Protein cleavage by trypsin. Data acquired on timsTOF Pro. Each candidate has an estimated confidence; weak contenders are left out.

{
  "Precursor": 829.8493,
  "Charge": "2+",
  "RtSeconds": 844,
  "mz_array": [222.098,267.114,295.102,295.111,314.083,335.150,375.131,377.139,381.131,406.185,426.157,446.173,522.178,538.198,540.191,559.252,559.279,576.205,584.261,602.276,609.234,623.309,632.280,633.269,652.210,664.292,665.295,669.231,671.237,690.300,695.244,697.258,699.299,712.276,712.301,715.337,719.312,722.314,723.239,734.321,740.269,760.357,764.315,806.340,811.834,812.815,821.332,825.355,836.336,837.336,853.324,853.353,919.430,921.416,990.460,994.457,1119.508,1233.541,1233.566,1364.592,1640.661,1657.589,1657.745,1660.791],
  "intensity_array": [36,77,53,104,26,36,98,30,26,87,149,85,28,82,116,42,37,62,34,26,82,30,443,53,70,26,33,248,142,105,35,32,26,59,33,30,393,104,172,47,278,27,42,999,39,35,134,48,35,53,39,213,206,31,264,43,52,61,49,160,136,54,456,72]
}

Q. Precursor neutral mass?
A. Taking the proton mass 1.00728 off the m/z and then multiplying by 2 gives 1657.684 Da.

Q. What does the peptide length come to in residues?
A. 14 residues in total.

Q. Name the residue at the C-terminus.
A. Arginine, R.

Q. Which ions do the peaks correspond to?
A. 267.114 [a2], 295.111 [b2], 335.150 [y2], 375.131 [int(MNE)], 406.185 [y3], 426.157 [b3], 522.178 [b4-18], 538.198 [int(YMNE)], 540.191 [b4], 632.280 [y5], 652.210 [b5-17], 669.231 [b5], 712.276 [a6], 719.312 [y6], 723.239 [b6-17], 740.269 [b6], 806.340 [y7], 821.332 [p-17^2+], 825.355 [a7], 836.336 [b7-17], 853.353 [b7], 919.430 [y8], 990.460 [y9], 1119.508 [y10], 1233.541 [y11], 1364.592 [y12]

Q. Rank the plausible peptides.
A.
* MYMNEAISSPEAC(+57.02)R, probability 99%

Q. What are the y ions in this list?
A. y2, y3, y5, y6, y7, y8, y9, y10, y11 and y12.

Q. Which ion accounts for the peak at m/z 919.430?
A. Identity of m/z 919.430: y8 - the last 8 residues (ISSPEACR), charge 1+.

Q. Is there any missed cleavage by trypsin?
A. Zero.

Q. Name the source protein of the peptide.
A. Anaerobic ribonucleoside-triphosphate reductase (Amuc_0862, B2UQG0), residues 634 to 647.